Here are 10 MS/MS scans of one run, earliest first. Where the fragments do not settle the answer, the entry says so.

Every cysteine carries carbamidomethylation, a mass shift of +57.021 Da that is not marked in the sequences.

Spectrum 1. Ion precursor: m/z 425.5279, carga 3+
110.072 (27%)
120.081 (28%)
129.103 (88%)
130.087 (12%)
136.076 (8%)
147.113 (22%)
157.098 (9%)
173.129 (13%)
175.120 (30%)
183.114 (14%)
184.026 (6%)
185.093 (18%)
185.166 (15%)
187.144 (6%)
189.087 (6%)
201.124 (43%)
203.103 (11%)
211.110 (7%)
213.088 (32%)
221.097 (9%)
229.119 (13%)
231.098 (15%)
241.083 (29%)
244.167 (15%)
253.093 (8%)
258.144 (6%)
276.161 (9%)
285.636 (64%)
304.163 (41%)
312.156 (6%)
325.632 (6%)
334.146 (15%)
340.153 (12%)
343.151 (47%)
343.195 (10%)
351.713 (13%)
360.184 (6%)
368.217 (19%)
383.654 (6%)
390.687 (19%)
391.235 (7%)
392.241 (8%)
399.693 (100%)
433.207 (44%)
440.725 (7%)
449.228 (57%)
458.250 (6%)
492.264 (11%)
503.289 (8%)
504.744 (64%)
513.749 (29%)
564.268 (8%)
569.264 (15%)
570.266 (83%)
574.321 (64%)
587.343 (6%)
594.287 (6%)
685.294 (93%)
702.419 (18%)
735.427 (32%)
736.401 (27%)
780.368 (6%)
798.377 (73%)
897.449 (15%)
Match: M(ox)TEVLDHEER
Reliability: confident
Close rivals: none found
Formula: C51H83N15O21S
Bonds covered: 9 of 9
Marked peaks:
110.072 (27%) [imm(H)]
120.081 (28%) [unknown]
129.103 (88%) [unknown]
130.087 (12%) [unknown]
136.076 (8%) [unknown]
147.113 (22%) [unknown]
157.098 (9%) [unknown]
173.129 (13%) [unknown]
175.120 (30%) [y1+]
183.114 (14%) [unknown]
184.026 (6%) [unknown]
185.093 (18%) [b2-CH4SO+]
185.166 (15%) [unknown]
187.144 (6%) [unknown]
189.087 (6%) [unknown]
201.124 (43%) [internal EV-CO]
203.103 (11%) [internal TE-CO]
211.110 (7%) [internal EV-H2O]
213.088 (32%) [internal TE-H2O]
221.097 (9%) [a2+]
229.119 (13%) [internal EV]
231.098 (15%) [internal TE]
241.083 (29%) [unknown]
244.167 (15%) [unknown]
253.093 (8%) [internal DH]
258.144 (6%) [unknown]
276.161 (9%) [unknown]
285.636 (64%) [y4++]
304.163 (41%) [y2+]
312.156 (6%) [unknown]
325.632 (6%) [unknown]
334.146 (15%) [y5-H2O++]
340.153 (12%) [unknown]
343.151 (47%) [y5++]
343.195 (10%) [unknown]
351.713 (13%) [unknown]
360.184 (6%) [unknown]
368.217 (19%) [unknown]
383.654 (6%) [unknown]
390.687 (19%) [y6-H2O++]
391.235 (7%) [unknown]
392.241 (8%) [unknown]
399.693 (100%) [y6++]
433.207 (44%) [y3+]
440.725 (7%) [unknown]
449.228 (57%) [y7++]
458.250 (6%) [unknown]
492.264 (11%) [unknown]
503.289 (8%) [unknown]
504.744 (64%) [y8-H2O++]
513.749 (29%) [y8++]
564.268 (8%) [y9++]
569.264 (15%) [unknown]
570.266 (83%) [y4+]
574.321 (64%) [unknown]
587.343 (6%) [unknown]
594.287 (6%) [unknown]
685.294 (93%) [y5+]
702.419 (18%) [unknown]
735.427 (32%) [unknown]
736.401 (27%) [unknown]
780.368 (6%) [y6-H2O+]
798.377 (73%) [y6+]
897.449 (15%) [y7+]

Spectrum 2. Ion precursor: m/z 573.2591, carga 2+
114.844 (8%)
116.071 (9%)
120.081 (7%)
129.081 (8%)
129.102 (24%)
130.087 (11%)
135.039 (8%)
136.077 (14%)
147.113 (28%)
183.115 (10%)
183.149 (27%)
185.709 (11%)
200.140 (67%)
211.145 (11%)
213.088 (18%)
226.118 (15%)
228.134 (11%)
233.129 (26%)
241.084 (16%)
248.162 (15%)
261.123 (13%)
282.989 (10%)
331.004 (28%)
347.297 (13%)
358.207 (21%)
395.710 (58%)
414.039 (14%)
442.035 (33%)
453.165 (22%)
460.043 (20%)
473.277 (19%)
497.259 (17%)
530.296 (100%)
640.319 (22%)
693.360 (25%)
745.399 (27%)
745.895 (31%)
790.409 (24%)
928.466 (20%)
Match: (pyro)-QEDPYGPQTK
Reliability: confident
Close rivals: none found
Formula: C50H72N12O19
Bonds covered: 7 of 9
Marked peaks:
114.844 (8%) [unknown]
116.071 (9%) [unknown]
120.081 (7%) [unknown]
129.081 (8%) [unknown]
129.102 (24%) [y1-H2O+]
130.087 (11%) [y1-NH3+]
135.039 (8%) [unknown]
136.077 (14%) [imm(Y)]
147.113 (28%) [y1+]
183.115 (10%) [unknown]
183.149 (27%) [unknown]
185.709 (11%) [unknown]
200.140 (67%) [unknown]
211.145 (11%) [unknown]
213.088 (18%) [a2+]
226.118 (15%) [internal PQ]
228.134 (11%) [unknown]
233.129 (26%) [internal PY-CO]
241.084 (16%) [b2+]
248.162 (15%) [y2+]
261.123 (13%) [internal PY]
282.989 (10%) [unknown]
331.004 (28%) [unknown]
347.297 (13%) [unknown]
358.207 (21%) [y3-H2O+]
395.710 (58%) [y7++]
414.039 (14%) [unknown]
442.035 (33%) [unknown]
453.165 (22%) [b4+]
460.043 (20%) [unknown]
473.277 (19%) [y4+]
497.259 (17%) [unknown]
530.296 (100%) [y5+]
640.319 (22%) [unknown]
693.360 (25%) [y6+]
745.399 (27%) [unknown]
745.895 (31%) [unknown]
790.409 (24%) [y7+]
928.466 (20%) [unknown]

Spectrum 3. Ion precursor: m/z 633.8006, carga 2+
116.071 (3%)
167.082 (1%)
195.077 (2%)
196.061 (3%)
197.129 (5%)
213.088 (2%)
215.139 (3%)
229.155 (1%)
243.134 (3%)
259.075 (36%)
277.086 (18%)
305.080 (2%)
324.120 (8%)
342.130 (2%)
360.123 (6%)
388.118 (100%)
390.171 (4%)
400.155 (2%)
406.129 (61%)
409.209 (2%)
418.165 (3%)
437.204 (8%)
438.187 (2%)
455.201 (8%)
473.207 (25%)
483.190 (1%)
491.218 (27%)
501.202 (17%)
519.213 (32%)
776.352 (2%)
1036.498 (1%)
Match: TEFITQEENR
Reliability: possible
Close rivals: none found
Marked peaks:
116.071 (3%) [unknown]
167.082 (1%) [unknown]
195.077 (2%) [unknown]
196.061 (3%) [unknown]
197.129 (5%) [unknown]
213.088 (2%) [b2-H2O+]
215.139 (3%) [unknown]
229.155 (1%) [unknown]
243.134 (3%) [unknown]
259.075 (36%) [unknown]
277.086 (18%) [unknown]
305.080 (2%) [unknown]
324.120 (8%) [unknown]
342.130 (2%) [unknown]
360.123 (6%) [unknown]
388.118 (100%) [unknown]
390.171 (4%) [unknown]
400.155 (2%) [unknown]
406.129 (61%) [unknown]
409.209 (2%) [unknown]
418.165 (3%) [unknown]
437.204 (8%) [unknown]
438.187 (2%) [unknown]
455.201 (8%) [unknown]
473.207 (25%) [unknown]
483.190 (1%) [unknown]
491.218 (27%) [unknown]
501.202 (17%) [unknown]
519.213 (32%) [unknown]
776.352 (2%) [y6+]
1036.498 (1%) [y8+]

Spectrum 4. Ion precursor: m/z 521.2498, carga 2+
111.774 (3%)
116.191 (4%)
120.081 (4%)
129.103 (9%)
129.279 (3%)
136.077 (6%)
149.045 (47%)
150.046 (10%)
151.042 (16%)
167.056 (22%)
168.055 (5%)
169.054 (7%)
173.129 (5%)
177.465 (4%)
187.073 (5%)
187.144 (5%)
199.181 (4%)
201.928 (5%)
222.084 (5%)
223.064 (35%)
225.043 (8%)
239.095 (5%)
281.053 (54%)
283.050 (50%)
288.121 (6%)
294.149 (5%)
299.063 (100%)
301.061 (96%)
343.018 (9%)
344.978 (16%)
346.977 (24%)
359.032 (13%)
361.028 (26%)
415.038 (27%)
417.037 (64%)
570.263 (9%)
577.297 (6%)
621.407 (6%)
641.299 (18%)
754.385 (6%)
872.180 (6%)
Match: ADTLAFEM(ox)K
Reliability: probable
Close rivals: none found
Formula: C45H72N10O16S
Bonds covered: 5 of 8
Marked peaks:
111.774 (3%) [unknown]
116.191 (4%) [unknown]
120.081 (4%) [imm(F)]
129.103 (9%) [y1-H2O+]
129.279 (3%) [unknown]
136.077 (6%) [unknown]
149.045 (47%) [unknown]
150.046 (10%) [unknown]
151.042 (16%) [unknown]
167.056 (22%) [unknown]
168.055 (5%) [unknown]
169.054 (7%) [unknown]
173.129 (5%) [unknown]
177.465 (4%) [unknown]
187.073 (5%) [b2+]
187.144 (5%) [unknown]
199.181 (4%) [unknown]
201.928 (5%) [unknown]
222.084 (5%) [unknown]
223.064 (35%) [unknown]
225.043 (8%) [unknown]
239.095 (5%) [unknown]
281.053 (54%) [unknown]
283.050 (50%) [unknown]
288.121 (6%) [b3+]
294.149 (5%) [y2+]
299.063 (100%) [unknown]
301.061 (96%) [unknown]
343.018 (9%) [unknown]
344.978 (16%) [unknown]
346.977 (24%) [unknown]
359.032 (13%) [unknown]
361.028 (26%) [unknown]
415.038 (27%) [unknown]
417.037 (64%) [unknown]
570.263 (9%) [y4+]
577.297 (6%) [unknown]
621.407 (6%) [unknown]
641.299 (18%) [y5+]
754.385 (6%) [y6+]
872.180 (6%) [unknown]

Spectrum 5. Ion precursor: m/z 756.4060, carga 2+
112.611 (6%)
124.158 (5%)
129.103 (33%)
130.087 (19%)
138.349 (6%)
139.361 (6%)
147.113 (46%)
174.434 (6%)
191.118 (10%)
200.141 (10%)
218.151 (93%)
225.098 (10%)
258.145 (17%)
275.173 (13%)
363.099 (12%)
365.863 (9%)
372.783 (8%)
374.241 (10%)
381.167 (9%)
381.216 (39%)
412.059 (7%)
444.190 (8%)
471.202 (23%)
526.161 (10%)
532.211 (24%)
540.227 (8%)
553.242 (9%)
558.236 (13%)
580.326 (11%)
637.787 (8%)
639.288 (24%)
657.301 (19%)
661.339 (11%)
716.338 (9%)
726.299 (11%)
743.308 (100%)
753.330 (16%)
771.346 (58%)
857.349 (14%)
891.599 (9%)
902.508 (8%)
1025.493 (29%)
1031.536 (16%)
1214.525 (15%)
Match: (pyro)-QQLKESQAELVQK
Reliability: confident
Close rivals: none found
Formula: C65H110N18O23
Bonds covered: 6 of 12
Marked peaks:
112.611 (6%) [unknown]
124.158 (5%) [unknown]
129.103 (33%) [y1-H2O+]
130.087 (19%) [y1-NH3+]
138.349 (6%) [unknown]
139.361 (6%) [unknown]
147.113 (46%) [y1+]
174.434 (6%) [unknown]
191.118 (10%) [unknown]
200.141 (10%) [unknown]
218.151 (93%) [unknown]
225.098 (10%) [unknown]
258.145 (17%) [y2-NH3+]
275.173 (13%) [y2+]
363.099 (12%) [unknown]
365.863 (9%) [unknown]
372.783 (8%) [unknown]
374.241 (10%) [y3+]
381.167 (9%) [unknown]
381.216 (39%) [unknown]
412.059 (7%) [unknown]
444.190 (8%) [unknown]
471.202 (23%) [unknown]
526.161 (10%) [unknown]
532.211 (24%) [unknown]
540.227 (8%) [unknown]
553.242 (9%) [unknown]
558.236 (13%) [unknown]
580.326 (11%) [y10++]
637.787 (8%) [unknown]
639.288 (24%) [unknown]
657.301 (19%) [unknown]
661.339 (11%) [unknown]
716.338 (9%) [unknown]
726.299 (11%) [unknown]
743.308 (100%) [unknown]
753.330 (16%) [unknown]
771.346 (58%) [unknown]
857.349 (14%) [unknown]
891.599 (9%) [unknown]
902.508 (8%) [unknown]
1025.493 (29%) [b9+]
1031.536 (16%) [y9+]
1214.525 (15%) [unknown]

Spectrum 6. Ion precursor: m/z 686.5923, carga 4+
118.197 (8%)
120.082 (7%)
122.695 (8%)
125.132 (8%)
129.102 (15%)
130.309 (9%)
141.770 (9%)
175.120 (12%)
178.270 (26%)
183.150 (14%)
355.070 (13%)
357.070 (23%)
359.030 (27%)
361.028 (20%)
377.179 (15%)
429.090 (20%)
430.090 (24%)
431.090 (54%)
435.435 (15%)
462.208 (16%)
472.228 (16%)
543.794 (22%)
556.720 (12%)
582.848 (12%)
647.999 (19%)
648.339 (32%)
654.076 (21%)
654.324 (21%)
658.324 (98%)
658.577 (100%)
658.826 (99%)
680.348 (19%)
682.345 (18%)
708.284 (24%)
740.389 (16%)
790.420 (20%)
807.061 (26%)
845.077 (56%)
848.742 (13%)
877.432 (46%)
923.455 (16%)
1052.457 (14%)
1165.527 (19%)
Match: LPNNSSRPSTPTINVLESKDTDSDR
Reliability: probable
Close rivals: none found
Formula: C112H187N35O45
Bonds covered: 10 of 24
Marked peaks:
118.197 (8%) [unknown]
120.082 (7%) [unknown]
122.695 (8%) [unknown]
125.132 (8%) [unknown]
129.102 (15%) [unknown]
130.309 (9%) [unknown]
141.770 (9%) [unknown]
175.120 (12%) [y1+]
178.270 (26%) [unknown]
183.150 (14%) [a2+]
355.070 (13%) [unknown]
357.070 (23%) [unknown]
359.030 (27%) [unknown]
361.028 (20%) [unknown]
377.179 (15%) [y3+]
429.090 (20%) [unknown]
430.090 (24%) [unknown]
431.090 (54%) [unknown]
435.435 (15%) [unknown]
462.208 (16%) [y8++]
472.228 (16%) [unknown]
543.794 (22%) [unknown]
556.720 (12%) [unknown]
582.848 (12%) [unknown]
647.999 (19%) [unknown]
648.339 (32%) [unknown]
654.076 (21%) [unknown]
654.324 (21%) [unknown]
658.324 (98%) [y24++++]
658.577 (100%) [y24++++ isotope]
658.826 (99%) [y24++++ 2nd isotope]
680.348 (19%) [unknown]
682.345 (18%) [p-NH3++++]
708.284 (24%) [y6+]
740.389 (16%) [b14++]
790.420 (20%) [unknown]
807.061 (26%) [y22+++]
845.077 (56%) [y23+++]
848.742 (13%) [unknown]
877.432 (46%) [y24+++]
923.455 (16%) [unknown]
1052.457 (14%) [y9+]
1165.527 (19%) [y10+]

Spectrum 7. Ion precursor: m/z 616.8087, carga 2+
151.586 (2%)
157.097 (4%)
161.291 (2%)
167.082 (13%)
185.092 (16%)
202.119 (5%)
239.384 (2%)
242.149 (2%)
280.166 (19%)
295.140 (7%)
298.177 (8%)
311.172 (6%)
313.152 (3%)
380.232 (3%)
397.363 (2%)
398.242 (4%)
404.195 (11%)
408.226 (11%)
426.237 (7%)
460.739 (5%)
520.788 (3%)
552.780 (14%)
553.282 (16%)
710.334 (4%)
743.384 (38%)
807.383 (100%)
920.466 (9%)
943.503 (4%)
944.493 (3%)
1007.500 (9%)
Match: GAPSLPSFM(ox)GPR
Reliability: probable
Close rivals: none found
Formula: C54H85N15O16S
Bonds covered: 5 of 11
Marked peaks:
151.586 (2%) [unknown]
157.097 (4%) [internal PS-CO]
161.291 (2%) [unknown]
167.082 (13%) [internal PS-H2O]
185.092 (16%) [internal PS]
202.119 (5%) [unknown]
239.384 (2%) [unknown]
242.149 (2%) [unknown]
280.166 (19%) [internal PSL-H2O]
295.140 (7%) [b4-H2O+]
298.177 (8%) [internal PSL]
311.172 (6%) [unknown]
313.152 (3%) [b4+]
380.232 (3%) [unknown]
397.363 (2%) [unknown]
398.242 (4%) [a5+]
404.195 (11%) [y7++]
408.226 (11%) [b5-H2O+]
426.237 (7%) [b5+]
460.739 (5%) [y8++]
520.788 (3%) [unknown]
552.780 (14%) [y10++]
553.282 (16%) [y10++ isotope]
710.334 (4%) [y6+]
743.384 (38%) [y7-CH4SO+]
807.383 (100%) [y7+]
920.466 (9%) [y8+]
943.503 (4%) [y9-CH4SO+]
944.493 (3%) [unknown]
1007.500 (9%) [y9+]

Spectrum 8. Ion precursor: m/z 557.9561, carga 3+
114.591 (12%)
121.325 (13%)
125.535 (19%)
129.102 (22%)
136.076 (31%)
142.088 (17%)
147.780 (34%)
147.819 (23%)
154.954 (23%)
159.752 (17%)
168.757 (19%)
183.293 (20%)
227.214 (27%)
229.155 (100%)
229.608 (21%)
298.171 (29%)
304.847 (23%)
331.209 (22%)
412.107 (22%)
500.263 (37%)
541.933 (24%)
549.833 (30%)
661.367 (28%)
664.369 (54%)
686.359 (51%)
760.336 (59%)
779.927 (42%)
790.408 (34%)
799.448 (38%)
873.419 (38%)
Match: DRSQSWILSVNPNR
Reliability: probable
Close rivals: none found
Formula: C71H114N24O23
Bonds covered: 4 of 13
Marked peaks:
114.591 (12%) [unknown]
121.325 (13%) [unknown]
125.535 (19%) [unknown]
129.102 (22%) [unknown]
136.076 (31%) [unknown]
142.088 (17%) [unknown]
147.780 (34%) [unknown]
147.819 (23%) [unknown]
154.954 (23%) [unknown]
159.752 (17%) [unknown]
168.757 (19%) [unknown]
183.293 (20%) [unknown]
227.214 (27%) [unknown]
229.155 (100%) [unknown]
229.608 (21%) [unknown]
298.171 (29%) [unknown]
304.847 (23%) [unknown]
331.209 (22%) [unknown]
412.107 (22%) [unknown]
500.263 (37%) [y4+]
541.933 (24%) [unknown]
549.833 (30%) [unknown]
661.367 (28%) [unknown]
664.369 (54%) [unknown]
686.359 (51%) [y6+]
760.336 (59%) [b6+]
779.927 (42%) [unknown]
790.408 (34%) [unknown]
799.448 (38%) [y7+]
873.419 (38%) [b7+]

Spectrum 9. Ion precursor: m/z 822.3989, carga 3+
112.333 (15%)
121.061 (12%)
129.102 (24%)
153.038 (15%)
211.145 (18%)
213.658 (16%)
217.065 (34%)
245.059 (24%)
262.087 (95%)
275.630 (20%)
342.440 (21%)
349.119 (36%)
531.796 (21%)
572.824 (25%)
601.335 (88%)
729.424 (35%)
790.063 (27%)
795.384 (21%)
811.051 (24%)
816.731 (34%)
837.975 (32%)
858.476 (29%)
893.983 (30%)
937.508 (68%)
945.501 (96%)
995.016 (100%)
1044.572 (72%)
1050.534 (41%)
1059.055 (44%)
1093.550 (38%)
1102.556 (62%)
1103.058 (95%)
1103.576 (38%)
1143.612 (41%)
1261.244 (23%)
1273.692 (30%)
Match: M(ox)NSQDSNTSVLEVVSEKPLSER
Reliability: probable
Close rivals: none found
Formula: C100H169N29O41S
Bonds covered: 10 of 21
Marked peaks:
112.333 (15%) [unknown]
121.061 (12%) [unknown]
129.102 (24%) [unknown]
153.038 (15%) [unknown]
211.145 (18%) [internal PL]
213.658 (16%) [unknown]
217.065 (34%) [unknown]
245.059 (24%) [b2-NH3+]
262.087 (95%) [b2+]
275.630 (20%) [unknown]
342.440 (21%) [unknown]
349.119 (36%) [b3+]
531.796 (21%) [unknown]
572.824 (25%) [unknown]
601.335 (88%) [y5+]
729.424 (35%) [y6+]
790.063 (27%) [unknown]
795.384 (21%) [unknown]
811.051 (24%) [unknown]
816.731 (34%) [p-NH3+++]
837.975 (32%) [unknown]
858.476 (29%) [y7+]
893.983 (30%) [y16++]
937.508 (68%) [y17++]
945.501 (96%) [y8+]
995.016 (100%) [y18++]
1044.572 (72%) [y9+]
1050.534 (41%) [y19-NH3++]
1059.055 (44%) [y19++]
1093.550 (38%) [y20-H2O++]
1102.556 (62%) [y20++]
1103.058 (95%) [y20++ isotope]
1103.576 (38%) [unknown]
1143.612 (41%) [unknown]
1261.244 (23%) [unknown]
1273.692 (30%) [unknown]

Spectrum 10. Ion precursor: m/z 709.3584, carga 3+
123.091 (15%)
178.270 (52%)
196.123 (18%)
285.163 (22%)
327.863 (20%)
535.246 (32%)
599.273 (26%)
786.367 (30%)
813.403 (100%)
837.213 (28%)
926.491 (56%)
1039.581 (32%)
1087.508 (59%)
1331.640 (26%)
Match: LRNSEGEATELITETFTSK
Reliability: possible
Close rivals: none found
Marked peaks:
123.091 (15%) [unknown]
178.270 (52%) [unknown]
196.123 (18%) [unknown]
285.163 (22%) [unknown]
327.863 (20%) [unknown]
535.246 (32%) [b10-H2O++]
599.273 (26%) [unknown]
786.367 (30%) [b7+]
813.403 (100%) [y7+]
837.213 (28%) [unknown]
926.491 (56%) [y8+]
1039.581 (32%) [y9+]
1087.508 (59%) [b10+]
1331.640 (26%) [unknown]

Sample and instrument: organism=Homo sapiens. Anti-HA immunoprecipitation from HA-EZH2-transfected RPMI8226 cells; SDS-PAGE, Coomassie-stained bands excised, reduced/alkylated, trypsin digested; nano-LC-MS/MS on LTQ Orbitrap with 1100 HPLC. The sample: strain: RPMI8226; material: myeloma cell line immunoprecipitate; genotype: transfected with HA-EZH2 plasmid; treatment: anti-HA immunoprecipitation (bait HA-EZH2); extract: anti-HA immunoprecipitate, SDS-PAGE gel band, trypsin digest. For digestion, trypsin was used. The fragmentation method was HCD, and the measurements were made on LTQ Orbitrap.